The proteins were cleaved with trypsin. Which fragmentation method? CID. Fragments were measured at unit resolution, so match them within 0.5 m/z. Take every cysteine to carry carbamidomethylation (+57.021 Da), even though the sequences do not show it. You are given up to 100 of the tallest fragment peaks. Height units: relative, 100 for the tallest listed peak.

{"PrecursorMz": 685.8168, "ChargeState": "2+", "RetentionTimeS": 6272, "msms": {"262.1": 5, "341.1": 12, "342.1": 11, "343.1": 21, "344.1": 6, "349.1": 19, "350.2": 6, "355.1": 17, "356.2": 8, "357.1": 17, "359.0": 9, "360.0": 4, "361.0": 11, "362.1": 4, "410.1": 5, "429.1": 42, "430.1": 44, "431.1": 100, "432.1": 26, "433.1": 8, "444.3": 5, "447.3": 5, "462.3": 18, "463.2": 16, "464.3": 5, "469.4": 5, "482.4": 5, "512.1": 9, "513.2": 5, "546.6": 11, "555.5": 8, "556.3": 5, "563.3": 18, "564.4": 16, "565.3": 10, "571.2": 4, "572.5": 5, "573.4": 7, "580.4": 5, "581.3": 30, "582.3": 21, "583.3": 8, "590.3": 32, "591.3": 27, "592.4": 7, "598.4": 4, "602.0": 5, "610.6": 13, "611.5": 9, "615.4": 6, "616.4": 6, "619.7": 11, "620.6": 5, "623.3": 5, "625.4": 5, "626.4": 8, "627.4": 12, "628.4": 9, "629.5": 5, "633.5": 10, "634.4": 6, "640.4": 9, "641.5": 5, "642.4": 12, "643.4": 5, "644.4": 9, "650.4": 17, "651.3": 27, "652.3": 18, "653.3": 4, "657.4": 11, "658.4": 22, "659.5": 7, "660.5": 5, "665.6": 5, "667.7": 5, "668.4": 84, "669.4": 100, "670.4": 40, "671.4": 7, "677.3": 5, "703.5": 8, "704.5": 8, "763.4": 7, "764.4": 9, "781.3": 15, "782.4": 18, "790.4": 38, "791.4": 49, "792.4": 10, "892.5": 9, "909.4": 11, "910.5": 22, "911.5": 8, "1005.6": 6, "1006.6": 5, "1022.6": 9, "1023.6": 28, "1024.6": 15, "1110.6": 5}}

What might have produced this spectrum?
CFSSVSLQLSQD - high, 99%

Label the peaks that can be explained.
668.4 = b6, 790.4 = y7, 590.3 = y5, 581.3 = b5, 349.1 = y3, 462.3 = y4, 563.3 = b5-H2O, 650.4 = b6-H2O, 781.3 = b7, 909.4 = b8, 1022.6 = b9, 892.5 = b8-NH3, 703.5 = y6, 763.4 = b7-H2O, 1005.6 = b9-NH3, 350.2 = y3 iso1, 262.1 = y2, 444.3 = y4-H2O

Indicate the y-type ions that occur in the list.
y2, y3, y4, y5, y6 and y7.

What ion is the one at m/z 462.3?
Identity of m/z 462.3: y4 - the last 4 residues (LSQD), charge 1+.

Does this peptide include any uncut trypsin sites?
No, none.